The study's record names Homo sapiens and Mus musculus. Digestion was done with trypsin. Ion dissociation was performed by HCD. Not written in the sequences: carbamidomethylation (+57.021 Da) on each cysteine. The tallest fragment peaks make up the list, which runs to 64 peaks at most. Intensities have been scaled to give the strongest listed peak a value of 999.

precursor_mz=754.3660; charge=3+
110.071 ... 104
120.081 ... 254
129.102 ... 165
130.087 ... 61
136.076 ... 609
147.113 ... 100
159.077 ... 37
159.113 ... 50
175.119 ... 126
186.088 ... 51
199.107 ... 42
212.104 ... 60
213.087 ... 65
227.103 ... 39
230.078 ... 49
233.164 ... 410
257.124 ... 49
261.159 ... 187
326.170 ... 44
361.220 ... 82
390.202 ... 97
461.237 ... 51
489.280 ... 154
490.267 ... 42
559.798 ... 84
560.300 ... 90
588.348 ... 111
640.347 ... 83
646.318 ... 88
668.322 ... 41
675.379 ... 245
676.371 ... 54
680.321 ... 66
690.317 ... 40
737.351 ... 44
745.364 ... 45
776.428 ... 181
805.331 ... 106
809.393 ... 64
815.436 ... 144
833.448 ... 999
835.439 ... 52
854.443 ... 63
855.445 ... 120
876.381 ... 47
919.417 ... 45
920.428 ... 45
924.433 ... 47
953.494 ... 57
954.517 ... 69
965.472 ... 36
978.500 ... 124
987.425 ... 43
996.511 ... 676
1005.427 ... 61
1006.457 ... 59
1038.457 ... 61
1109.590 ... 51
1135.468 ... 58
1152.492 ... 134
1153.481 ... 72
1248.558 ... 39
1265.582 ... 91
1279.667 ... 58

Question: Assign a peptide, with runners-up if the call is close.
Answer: FIEAGQYNDNLYGTSVQSVR 99%

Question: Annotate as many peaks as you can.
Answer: y8 = 833.448; y9 = 996.511; imm(Y) = 136.076; a2 = 233.164; imm(F) = 120.081; y6 = 675.379; b2 = 261.159; y7 = 776.428; y4 = 489.280; y8-H2O = 815.436; b10 = 1152.492; y1 = 175.119; y9-H2O = 978.500; y5 = 588.348; b3 = 390.202; b11 = 1265.582; b6 = 646.318; y3 = 361.220; b7 = 809.393; b9 = 1038.457; b10-NH3 = 1135.468; b4 = 461.237; y10 = 1109.590; internal GQ = 186.088; internal ND = 230.078; internal AGQ = 257.124; b11-NH3 = 1248.558; internal GT = 159.077